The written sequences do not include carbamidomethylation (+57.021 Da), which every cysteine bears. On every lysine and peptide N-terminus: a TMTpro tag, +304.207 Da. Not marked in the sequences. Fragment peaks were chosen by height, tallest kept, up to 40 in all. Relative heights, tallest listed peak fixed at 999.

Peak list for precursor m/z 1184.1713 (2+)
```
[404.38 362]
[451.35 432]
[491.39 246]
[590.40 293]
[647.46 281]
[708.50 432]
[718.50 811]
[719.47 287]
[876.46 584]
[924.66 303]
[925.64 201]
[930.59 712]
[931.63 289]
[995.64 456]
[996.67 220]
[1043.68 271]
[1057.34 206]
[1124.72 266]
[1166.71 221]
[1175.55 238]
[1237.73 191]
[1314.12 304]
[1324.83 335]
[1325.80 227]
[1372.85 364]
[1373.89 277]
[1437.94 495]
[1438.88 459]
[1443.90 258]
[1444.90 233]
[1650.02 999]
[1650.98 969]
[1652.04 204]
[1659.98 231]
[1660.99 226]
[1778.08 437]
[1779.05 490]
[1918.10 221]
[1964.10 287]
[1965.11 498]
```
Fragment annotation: 451.35 = y1 | 708.50 = y4 | 924.66 = y6 | 995.64 = y7 | 1124.72 = y8 | 1237.73 = y9 | 1324.83 = y10 | 1437.94 = y11 | 1650.02 = y13 | 1778.08 = y15 | 1964.10 = y17 | 404.38 = b1 | 491.39 = b2 | 590.40 = b3 | 647.46 = b4 | 718.50 = b5 | 930.59 = b7 | 1043.68 = b8 | 1372.85 = b11 | 1443.90 = b12 | 1659.98 = b14 | 1175.55 = precursor-H2O^2 | 719.47 = b5+i | 925.64 = y6+i | 931.63 = b7+i | 996.67 = y7+i | 1325.80 = y10+i | 1373.89 = b11+i | 1438.88 = y11+i | 1444.90 = b12+i | 1650.98 = y13+i | 1660.99 = b14+i | 1779.05 = y15+i
Candidate peptides: {"VSVGAPDLSLEASEGSIK": "high"}
Modifications: only the fixed ones | Elemental formula: C91[13C]14H177N21[15N]4O35 | Calculated mass: 2366.3190 Da | Matched intensity: 85% | Measured neutral mass: 2366.328 Da

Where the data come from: The analysed material came from Homo sapiens. Sample details: strain: HEK293A; material: cells; extract: streptavidin pulldown of biotinylated proteins; multiplexed conditions: Galphaq(Q209L)-TurboID, Galphaq(wild type)-TurboID, TurboID-CaaX control. Digested with trypsin. Spectra from Orbitrap Fusion, fragmentation method CID. Fragment masses are of low resolution, good to about 0.5 m/z.